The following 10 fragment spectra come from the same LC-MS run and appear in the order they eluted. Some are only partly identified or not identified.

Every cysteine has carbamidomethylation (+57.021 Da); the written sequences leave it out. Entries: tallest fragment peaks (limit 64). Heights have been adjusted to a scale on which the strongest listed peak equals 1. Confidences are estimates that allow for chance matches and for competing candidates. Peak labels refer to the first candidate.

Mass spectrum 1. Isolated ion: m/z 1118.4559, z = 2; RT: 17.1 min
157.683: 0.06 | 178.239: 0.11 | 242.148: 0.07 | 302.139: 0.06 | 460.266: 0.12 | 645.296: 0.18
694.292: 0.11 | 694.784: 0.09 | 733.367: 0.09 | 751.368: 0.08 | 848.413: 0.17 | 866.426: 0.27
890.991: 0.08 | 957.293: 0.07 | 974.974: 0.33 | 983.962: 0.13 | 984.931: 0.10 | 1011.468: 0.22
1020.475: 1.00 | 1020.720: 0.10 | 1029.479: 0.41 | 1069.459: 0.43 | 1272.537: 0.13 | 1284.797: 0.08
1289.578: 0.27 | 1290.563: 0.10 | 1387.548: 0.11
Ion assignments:
ion	m/z
y3	460.266
y7	866.426
y11	1387.548
y11++	694.292
b3	242.148
y11-H3PO4	1289.578
y11-H3PO4++	645.296
b10-H3PO4	751.368
b11-H3PO4	848.413
precursor-H3PO4++	1069.459
Top hit: VAAAAGSGPS(+79.97)PPCS(+79.97)PGHDRER
Confidence: 85%
Molecular formula: C84H136N30O36P2S
Bond coverage: 4 of 20
Source protein: Phosphatidylinositol 4-kinase type 2-alpha (Pi4k2a, Q2TBE6)
Taxon: Mus musculus

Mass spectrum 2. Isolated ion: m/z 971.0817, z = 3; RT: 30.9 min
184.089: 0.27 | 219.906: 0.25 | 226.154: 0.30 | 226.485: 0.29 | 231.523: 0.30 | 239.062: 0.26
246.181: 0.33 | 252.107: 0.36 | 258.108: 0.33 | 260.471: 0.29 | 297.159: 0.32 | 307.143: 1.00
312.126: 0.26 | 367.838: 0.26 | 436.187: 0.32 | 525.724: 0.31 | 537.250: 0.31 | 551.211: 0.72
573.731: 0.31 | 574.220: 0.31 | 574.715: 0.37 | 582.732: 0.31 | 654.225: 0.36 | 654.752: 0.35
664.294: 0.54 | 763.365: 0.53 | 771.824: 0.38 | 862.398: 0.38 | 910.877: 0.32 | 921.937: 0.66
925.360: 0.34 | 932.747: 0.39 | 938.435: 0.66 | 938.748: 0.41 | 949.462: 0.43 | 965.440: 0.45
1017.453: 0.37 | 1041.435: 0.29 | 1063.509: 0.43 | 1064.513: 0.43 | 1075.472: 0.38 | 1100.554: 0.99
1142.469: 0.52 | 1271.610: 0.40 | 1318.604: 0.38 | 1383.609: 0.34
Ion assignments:
ion	m/z
y2	307.143
y3	436.187
y4	551.211
y5	664.294
y6	763.365
y8	949.462
y9	1063.509
y11	1271.610
b2	252.107
b4	537.250
b9++	574.220
b10++	654.225
b13-H3PO4++	771.824
b19-H3PO4++	1075.472
precursor-H3PO4+++	938.435
y9 iso1	1064.513
Top hit: NHRES(+79.97)NSNQCVYAAHNSVVIDECK
Confidence: 55%
Alternatives: NHRESNS(+79.97)NQCVYAAHNSVVIDECK - 45%

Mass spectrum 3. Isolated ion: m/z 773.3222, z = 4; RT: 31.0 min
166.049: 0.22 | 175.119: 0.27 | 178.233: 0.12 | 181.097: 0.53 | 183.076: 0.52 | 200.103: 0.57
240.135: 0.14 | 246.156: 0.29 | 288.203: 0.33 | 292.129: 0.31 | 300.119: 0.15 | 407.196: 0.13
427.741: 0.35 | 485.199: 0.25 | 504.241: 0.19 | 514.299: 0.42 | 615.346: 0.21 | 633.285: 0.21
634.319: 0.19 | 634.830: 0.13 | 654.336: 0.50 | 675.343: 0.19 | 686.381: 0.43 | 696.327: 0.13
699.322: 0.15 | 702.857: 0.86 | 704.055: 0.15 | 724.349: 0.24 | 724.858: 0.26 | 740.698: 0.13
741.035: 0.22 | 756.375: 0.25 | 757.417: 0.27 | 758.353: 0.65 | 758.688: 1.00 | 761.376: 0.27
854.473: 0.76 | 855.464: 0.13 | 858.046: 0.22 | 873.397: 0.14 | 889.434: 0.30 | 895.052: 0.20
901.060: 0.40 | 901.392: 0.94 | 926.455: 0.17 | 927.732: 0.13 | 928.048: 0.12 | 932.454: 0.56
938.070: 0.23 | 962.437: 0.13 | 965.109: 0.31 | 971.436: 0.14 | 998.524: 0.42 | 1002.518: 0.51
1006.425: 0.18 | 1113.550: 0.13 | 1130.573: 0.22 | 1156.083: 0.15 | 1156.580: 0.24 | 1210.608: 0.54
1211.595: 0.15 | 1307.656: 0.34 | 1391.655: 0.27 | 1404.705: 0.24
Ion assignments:
ion	m/z
y1	175.119
y2	246.156
y4	504.241
y5	633.285
y6	761.376
y7	889.434
y8	1002.518
y9	1130.573
y10++	634.319
b2	292.129
y9-NH3	1113.550
Top hit: YQEDSDPERSDY(+79.97)EEHQLQKEEEAR
Confidence: 45%
Alternatives: YQEDSDPERS(+79.97)DYEEHQLQKEEEAR - 20%; YQEDS(+79.97)DPERSDYEEHQLQKEEEAR - 20%
Source protein: RNA demethylase ALKBH5 (Alkbh5, Q3TSG4)
Taxon: Mus musculus

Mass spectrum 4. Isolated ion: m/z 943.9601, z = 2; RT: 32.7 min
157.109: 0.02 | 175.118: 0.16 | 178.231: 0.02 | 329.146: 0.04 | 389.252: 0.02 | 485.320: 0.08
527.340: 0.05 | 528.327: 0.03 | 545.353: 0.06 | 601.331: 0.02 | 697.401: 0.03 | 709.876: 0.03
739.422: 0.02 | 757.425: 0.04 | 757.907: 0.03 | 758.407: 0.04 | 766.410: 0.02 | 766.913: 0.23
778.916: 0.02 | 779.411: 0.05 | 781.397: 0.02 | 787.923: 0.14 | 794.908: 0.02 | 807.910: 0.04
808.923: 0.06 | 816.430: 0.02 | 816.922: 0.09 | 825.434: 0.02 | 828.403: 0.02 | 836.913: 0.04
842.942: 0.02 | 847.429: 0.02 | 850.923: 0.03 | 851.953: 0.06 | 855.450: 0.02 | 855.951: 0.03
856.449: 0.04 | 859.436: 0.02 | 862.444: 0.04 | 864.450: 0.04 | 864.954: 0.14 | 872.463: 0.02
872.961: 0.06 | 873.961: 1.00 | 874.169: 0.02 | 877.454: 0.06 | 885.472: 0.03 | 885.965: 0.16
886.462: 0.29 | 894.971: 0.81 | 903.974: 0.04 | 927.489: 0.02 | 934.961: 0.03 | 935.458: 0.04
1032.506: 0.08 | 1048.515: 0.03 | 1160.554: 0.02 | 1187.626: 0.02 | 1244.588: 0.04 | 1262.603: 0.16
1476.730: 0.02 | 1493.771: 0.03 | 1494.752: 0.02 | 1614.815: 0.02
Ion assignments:
ion	m/z
y1	175.118
y4	545.353
y6	757.425
y13++	836.913
b3	329.146
b7	862.444
y1-H2O	157.109
y4-H2O	527.340
y4-NH3	528.327
y6-H2O	739.422
y13-H3PO4++	787.923
y13-NH3++	828.403
b9-H3PO4	1032.506
b11-H3PO4	1244.588
b14-H3PO4	1614.815
b14-H3PO4++	807.910
precursor-H3PO4++	894.971
precursor-H2O++	934.961
precursor-H2O++ iso1	935.458
Top hit: VDNLTYRTS(+79.97)PDTLRR
Confidence: 80%
Alternatives: VDNLTYRT(+79.97)SPDTLRR - 5%
Source protein: Serine/arginine-rich splicing factor 2 (Srsf2, Q62093)
Taxon: Mus musculus

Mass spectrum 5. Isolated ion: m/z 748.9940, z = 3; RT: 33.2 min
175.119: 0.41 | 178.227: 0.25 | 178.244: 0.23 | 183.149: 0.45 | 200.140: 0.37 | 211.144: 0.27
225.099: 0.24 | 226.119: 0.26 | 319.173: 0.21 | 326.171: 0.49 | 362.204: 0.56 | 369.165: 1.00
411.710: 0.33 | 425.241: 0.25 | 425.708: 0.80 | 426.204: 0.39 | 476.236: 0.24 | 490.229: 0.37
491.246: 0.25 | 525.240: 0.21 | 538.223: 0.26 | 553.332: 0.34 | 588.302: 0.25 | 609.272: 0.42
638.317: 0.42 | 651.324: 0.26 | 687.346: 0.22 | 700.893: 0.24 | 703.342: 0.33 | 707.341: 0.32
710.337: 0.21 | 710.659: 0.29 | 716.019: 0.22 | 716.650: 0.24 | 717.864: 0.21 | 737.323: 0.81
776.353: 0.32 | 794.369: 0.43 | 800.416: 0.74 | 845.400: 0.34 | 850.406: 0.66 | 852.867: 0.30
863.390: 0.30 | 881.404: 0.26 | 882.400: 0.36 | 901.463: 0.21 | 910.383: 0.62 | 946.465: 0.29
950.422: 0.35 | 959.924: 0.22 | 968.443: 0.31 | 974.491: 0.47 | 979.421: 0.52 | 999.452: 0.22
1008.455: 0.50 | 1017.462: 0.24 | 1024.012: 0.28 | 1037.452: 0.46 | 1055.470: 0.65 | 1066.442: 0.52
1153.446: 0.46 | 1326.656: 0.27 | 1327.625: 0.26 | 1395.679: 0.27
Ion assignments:
ion	m/z
y3	362.204
y4	491.246
y5	638.317
y10	1153.446
y19++	1066.442
b2	211.144
b3	326.171
b8	850.406
b8++	425.708
y6-H3PO4	707.341
y7-H3PO4	794.369
y8-H3PO4	881.404
y10-H3PO4	1055.470
y19-H3PO4++	1017.462
b9-NH3	946.465
a2	183.149
internal PDSTH	538.223
Top hit: IPDSTHAQLESSSSS(+79.97)FESQK
Confidence: 75%
Alternatives: IPDSTHAQLESSSS(+79.97)SFESQK - 20%; IPDSTHAQLESSS(+79.97)SSFESQK - 5%
Source protein: Regulating synaptic membrane exocytosis protein 2 (Rims2, Q9EQZ7)
Taxon: Mus musculus

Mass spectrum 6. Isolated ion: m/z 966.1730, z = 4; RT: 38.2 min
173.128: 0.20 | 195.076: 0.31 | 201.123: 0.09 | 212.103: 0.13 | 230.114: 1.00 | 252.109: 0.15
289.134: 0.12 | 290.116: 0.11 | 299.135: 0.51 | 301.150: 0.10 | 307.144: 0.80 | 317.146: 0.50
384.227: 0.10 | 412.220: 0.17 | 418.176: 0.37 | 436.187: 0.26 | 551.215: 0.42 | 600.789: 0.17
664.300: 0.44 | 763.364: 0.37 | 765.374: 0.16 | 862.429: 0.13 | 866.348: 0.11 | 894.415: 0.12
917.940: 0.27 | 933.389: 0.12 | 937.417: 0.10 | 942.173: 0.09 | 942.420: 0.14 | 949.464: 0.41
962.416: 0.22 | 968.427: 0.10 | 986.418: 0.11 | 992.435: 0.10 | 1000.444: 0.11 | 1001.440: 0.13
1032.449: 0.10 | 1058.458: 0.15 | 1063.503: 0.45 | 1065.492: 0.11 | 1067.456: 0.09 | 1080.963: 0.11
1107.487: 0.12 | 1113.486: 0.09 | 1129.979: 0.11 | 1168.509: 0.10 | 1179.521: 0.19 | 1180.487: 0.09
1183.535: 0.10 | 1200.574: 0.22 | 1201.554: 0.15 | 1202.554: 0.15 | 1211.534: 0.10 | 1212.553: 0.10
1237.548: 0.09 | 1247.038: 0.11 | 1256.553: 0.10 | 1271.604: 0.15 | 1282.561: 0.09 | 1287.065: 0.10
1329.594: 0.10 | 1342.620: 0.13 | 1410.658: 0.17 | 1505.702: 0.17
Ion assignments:
ion	m/z
y2	307.144
y3	436.187
y4	551.215
y5	664.300
y6	763.364
y7	862.429
y8	949.464
y9	1063.503
y10	1200.574
y10++	600.789
y11	1271.604
y12	1342.620
y13	1505.702
y30+++	1211.534
b2	230.114
b3	317.146
b9	1065.492
b10	1202.554
y2-H2O	289.134
y2-NH3	290.116
y3-H2O	418.176
y10-NH3	1183.535
b2-H2O	212.103
b3-H2O	299.135
b4-H2O	412.220
b17-H3PO4++	1000.444
b19-H3PO4++	1129.979
b21-H3PO4++	1247.038
b22-H3PO4++	1282.561
internal SI-CO	173.128
internal SI	201.123
internal NH	252.109
internal NSV	301.150
Top hit: TQSIYDDKNHRES(+79.97)NSNQCVYAAHNSVVIDECK
Confidence: 50%
Alternatives: TQSIYDDKNHRESNS(+79.97)NQCVYAAHNSVVIDECK - 50%

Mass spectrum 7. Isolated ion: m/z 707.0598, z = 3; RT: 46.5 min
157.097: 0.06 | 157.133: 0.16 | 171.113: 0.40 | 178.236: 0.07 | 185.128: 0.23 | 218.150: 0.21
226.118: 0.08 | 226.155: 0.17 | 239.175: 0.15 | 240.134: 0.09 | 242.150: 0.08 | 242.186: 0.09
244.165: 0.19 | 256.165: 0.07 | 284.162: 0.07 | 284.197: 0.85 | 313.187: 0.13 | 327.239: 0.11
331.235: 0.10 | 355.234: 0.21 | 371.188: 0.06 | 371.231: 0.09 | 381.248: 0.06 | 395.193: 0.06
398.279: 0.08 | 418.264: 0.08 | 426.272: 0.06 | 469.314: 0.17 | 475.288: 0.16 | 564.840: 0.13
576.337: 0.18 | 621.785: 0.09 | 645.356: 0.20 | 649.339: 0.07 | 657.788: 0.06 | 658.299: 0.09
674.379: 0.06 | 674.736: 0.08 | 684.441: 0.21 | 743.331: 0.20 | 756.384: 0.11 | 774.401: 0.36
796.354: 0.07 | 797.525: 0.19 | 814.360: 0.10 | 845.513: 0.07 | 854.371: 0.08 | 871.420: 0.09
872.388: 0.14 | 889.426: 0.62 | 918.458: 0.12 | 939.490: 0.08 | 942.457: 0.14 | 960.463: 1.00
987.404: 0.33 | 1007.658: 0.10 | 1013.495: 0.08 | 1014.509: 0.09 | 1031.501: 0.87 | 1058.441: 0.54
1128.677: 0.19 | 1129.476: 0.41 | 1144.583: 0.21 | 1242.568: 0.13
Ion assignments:
ion	m/z
y2	244.165
y4	469.314
y6	684.441
y7	797.525
y9	1007.658
y16++	939.490
b2	242.186
b3	371.231
y2-H2O	226.155
y3-NH3	355.234
Top hit: IKELTSICS(+79.97)PIISKPKPK
Confidence: 80%

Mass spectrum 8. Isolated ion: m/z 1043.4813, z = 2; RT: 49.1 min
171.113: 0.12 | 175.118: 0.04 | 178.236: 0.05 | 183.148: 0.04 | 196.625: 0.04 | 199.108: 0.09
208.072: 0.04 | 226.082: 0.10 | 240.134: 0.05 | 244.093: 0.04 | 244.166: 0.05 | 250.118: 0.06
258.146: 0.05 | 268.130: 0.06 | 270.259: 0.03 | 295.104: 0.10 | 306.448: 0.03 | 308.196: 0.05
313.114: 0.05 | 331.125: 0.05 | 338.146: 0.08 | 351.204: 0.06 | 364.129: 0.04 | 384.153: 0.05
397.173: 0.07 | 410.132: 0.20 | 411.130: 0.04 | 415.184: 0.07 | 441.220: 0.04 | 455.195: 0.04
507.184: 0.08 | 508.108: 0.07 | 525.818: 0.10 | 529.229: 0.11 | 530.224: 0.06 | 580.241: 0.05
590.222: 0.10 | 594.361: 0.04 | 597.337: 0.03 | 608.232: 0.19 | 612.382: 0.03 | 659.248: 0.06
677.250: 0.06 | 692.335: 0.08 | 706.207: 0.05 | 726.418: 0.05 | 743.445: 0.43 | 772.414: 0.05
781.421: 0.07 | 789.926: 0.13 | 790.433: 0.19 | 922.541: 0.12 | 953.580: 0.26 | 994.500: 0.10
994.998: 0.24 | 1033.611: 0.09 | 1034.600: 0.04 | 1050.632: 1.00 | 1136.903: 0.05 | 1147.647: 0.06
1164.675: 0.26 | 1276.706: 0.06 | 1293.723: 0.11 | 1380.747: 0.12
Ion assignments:
ion	m/z
y6	743.445
y8	953.580
y9	1050.632
y9++	525.818
y10	1164.675
y11	1293.723
y12	1380.747
y14++	789.926
b2	226.082
b4	508.108
b6	706.207
y2-H2O	258.146
y6-NH3	726.418
y9-NH3	1033.611
y10-NH3	1147.647
y11-NH3	1276.706
y14-NH3++	781.421
b2-H2O	208.072
b3-H3PO4	295.104
b4-H3PO4	410.132
b5-H3PO4	507.184
b6-H3PO4	608.232
precursor-H3PO4++	994.500
internal PT-CO	171.113
internal PT	199.108
internal EN	244.093
internal PPL	308.196
internal SEN-H2O	313.114
internal SEN	331.125
internal PTSE	415.184
internal PTSEN	529.229
internal PTRIE	597.337
y14++ iso1	790.433
Top hit: (-17.03)-QNS(+79.97)DPTSENPPLPTRIEK
Confidence: 99%
Molecular formula: C85H137N24O35P
Bond coverage: 8 of 17
Source protein: Traf2 and NCK-interacting protein kinase (Tnik, P83510)
Taxon: Mus musculus

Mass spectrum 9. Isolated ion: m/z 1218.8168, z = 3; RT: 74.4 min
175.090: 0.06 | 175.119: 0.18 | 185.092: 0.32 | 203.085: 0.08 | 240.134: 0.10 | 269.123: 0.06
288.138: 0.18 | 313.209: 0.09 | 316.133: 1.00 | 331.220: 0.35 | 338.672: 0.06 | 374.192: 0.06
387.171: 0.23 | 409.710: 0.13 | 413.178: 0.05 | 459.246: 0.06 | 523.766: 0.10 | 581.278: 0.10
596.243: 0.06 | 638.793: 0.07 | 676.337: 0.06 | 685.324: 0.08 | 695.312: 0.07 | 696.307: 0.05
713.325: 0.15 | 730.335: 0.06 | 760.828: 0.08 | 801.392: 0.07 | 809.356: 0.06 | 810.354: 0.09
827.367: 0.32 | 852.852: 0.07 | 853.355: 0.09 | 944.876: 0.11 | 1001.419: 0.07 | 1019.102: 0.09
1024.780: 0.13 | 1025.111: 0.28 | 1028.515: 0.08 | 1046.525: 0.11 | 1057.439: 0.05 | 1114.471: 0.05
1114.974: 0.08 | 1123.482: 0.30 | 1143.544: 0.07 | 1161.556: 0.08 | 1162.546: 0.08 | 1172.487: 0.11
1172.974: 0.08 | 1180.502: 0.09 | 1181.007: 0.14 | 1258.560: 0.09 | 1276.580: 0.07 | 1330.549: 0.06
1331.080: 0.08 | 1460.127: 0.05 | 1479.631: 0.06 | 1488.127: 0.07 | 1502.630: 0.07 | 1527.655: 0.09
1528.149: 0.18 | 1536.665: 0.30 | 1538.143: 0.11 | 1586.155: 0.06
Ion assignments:
ion	m/z
y1	175.119
y2	331.220
y5	676.337
y5++	338.672
y6++	374.192
y7++	409.710
y8++	459.246
y9	1046.525
y9++	523.766
y10	1161.556
y10++	581.278
y11	1276.580
y11++	638.793
y12++	696.307
y13++	760.828
b2	185.092
b3	316.133
b4	387.171
y2-H2O	313.209
y7-NH3	801.392
y9-H2O	1028.515
y10-H2O	1143.544
y11-H2O	1258.560
y13-H2O	1502.630
y15-H3PO4++	852.852
a3	288.138
internal AM-CO	175.090
internal AM	203.085
internal PGGG	269.123
internal PGGGGS	413.178
y15-H3PO4++ iso1	853.355
Top hit: (+42.01)-AAMAPGGGGSGSGVNPFLS(+79.97)DS(+79.97)DEDDDEVAATEDRR
Confidence: 50%
Alternatives: (+42.01)-AAMAPGGGGS(+79.97)GSGVNPFLSDS(+79.97)DEDDDEVAATEDRR - 20%; (+42.01)-AAMAPGGGGSGS(+79.97)GVNPFLSDS(+79.97)DEDDDEVAATEDRR - 15%
Source protein: RAB11-binding protein RELCH (Relch, Q148V7)
Taxon: Mus musculus

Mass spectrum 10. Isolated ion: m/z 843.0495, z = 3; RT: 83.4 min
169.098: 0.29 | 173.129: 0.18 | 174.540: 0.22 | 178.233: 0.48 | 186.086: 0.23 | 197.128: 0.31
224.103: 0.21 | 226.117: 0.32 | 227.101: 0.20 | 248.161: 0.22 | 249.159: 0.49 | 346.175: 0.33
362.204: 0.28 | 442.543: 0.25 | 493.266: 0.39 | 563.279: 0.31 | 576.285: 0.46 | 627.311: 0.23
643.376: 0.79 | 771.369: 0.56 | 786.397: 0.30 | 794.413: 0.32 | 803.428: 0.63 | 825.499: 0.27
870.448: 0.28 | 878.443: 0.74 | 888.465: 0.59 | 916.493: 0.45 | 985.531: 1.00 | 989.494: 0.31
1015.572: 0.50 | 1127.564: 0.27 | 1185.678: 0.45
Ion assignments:
ion	m/z
y2	248.161
y3	362.204
y6	643.376
y9	888.465
y10	985.531
y10++	493.266
y17++	878.443
b3-H3PO4	346.175
a2	249.159
Top hit: YLS(+79.97)FT(+79.97)PPEKDGFPSGTPALNTK
Confidence: 90%
Molecular formula: C109H165N25O40P2
Bond coverage: 6 of 21
Source protein: Serine/threonine-protein kinase PAK 2 (Pak2, Q8CIN4)
Taxon: Mus musculus

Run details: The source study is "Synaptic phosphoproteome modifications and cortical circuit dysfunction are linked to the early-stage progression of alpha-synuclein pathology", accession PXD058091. The sample under study is from Mus musculus. Mice were injected in the cortex or striatum with mouse alpha-synuclein preformed fibrils (PFFs) or monomeric alpha-synuclein as control to model early synucleinopathy. Phosphoproteomics of sensorimotor cortex homogenates 3 months post-injection compares PFF- versus monomer-injected animals for each injection site. Sample details: strain: C57; material: sensorimotor cortex homogenate; treatment: monomeric alpha-synuclein (control); time: 3 months post-injection; extract: phosphopeptide enrichment (PolyMAC). The digesting enzyme was trypsin. Mass spectrometer Orbitrap Fusion Lumos, fragmentation HCD.